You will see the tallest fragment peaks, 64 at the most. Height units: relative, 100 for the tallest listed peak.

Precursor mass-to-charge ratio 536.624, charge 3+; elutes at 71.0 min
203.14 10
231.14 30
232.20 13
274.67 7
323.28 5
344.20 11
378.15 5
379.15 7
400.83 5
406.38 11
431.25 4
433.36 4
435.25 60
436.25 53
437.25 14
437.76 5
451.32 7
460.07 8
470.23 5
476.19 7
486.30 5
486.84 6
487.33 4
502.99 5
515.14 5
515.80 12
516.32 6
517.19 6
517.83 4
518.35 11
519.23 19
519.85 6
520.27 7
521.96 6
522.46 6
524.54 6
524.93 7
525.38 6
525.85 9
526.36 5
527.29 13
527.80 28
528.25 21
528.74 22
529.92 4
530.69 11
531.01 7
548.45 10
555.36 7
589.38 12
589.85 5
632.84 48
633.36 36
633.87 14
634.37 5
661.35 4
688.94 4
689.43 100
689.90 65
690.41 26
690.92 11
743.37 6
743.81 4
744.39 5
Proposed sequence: TEISFRPNDPK[iTRAQ8plex] (99%)
Calculated mass: 1606.8622 Da
Matched intensity: 28%
Cleavages seen: 6 of 10
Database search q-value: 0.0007
Protein match: Sodium/potassium-transporting ATPase subunit beta-1 (Atp1b1, P14094)
Protein positions: 86-96
Protein's organism: Mus musculus
Neutral mass: 1606.850 Da
Residues the ladder does not order: T1-E2, R6-D9
Matched peaks: 203.14 = a2 | 231.14 = b2 | 344.20 = b3 | 431.25 = b4 | 451.32 = y1 | 515.80 = y6++ | 548.45 = y2 | 589.38 = y7++ | 632.84 = y8++ | 689.43 = y9++

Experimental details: Origin (species): Mus musculus. The study asks whether bank vole prion protein (BVPrP), a near-universal prion acceptor, has a different protein interaction network than mouse PrP in brain. Brains of knock-in mice expressing BVPrP, wild-type mice and PrP knockout controls were crosslinked in vivo by formaldehyde perfusion, PrP complexes were immunoprecipitated, and interactomes were compared by iTRAQ-labelled mass spectrometry. Transcardiac 2% formaldehyde perfusion crosslinking; brain lysate immunoprecipitation with anti-PrP Fab (HuM-D18) beads; acid elution, TCEP reduction, 4-vinylpyridine alkylation, trypsin digestion, iTRAQ 8-plex labelling, C18 cleanup; LC-MS/MS on Orbitrap Fusion. Sample details: material: brain; treatment: in vivo formaldehyde crosslinking (transcardiac perfusion); extract: anti-PrP immunoprecipitation eluate (HuM-D18 Fab), tryptic peptides. Digestion was done with trypsin. MS instrument: Orbitrap Fusion | fragmentation: CID. The fragment scans are low resolution (about ±0.5 m/z).